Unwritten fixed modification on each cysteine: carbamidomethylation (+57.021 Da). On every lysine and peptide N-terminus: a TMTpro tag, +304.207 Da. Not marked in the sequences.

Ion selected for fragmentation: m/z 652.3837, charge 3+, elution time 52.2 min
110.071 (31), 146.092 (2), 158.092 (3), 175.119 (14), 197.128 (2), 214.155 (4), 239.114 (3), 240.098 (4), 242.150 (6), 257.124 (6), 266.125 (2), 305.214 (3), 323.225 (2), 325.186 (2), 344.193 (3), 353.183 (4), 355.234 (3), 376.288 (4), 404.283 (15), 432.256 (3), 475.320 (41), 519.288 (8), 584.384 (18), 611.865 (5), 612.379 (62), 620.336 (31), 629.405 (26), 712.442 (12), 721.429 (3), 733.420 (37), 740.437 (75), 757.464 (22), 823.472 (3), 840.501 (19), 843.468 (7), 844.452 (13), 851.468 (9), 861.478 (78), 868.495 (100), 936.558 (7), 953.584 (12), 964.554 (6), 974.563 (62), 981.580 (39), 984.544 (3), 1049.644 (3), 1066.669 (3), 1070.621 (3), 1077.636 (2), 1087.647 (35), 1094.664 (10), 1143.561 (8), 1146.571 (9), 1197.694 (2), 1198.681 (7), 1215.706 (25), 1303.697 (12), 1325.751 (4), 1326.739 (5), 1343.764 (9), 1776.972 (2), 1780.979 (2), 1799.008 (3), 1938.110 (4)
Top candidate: not identified
Neutral mass: 1954.129 Da

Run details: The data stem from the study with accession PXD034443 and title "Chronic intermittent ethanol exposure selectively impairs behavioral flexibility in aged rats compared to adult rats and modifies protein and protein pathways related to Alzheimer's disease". Source species: Rattus norvegicus. Conditions of this sample: material: hippocampus; time: aged (70 weeks old at start); tmt mix: ethanol gavage and water gavage rats; fraction: 12. Protein digestion was performed with trypsin. The peptides were measured on Q Exactive HF.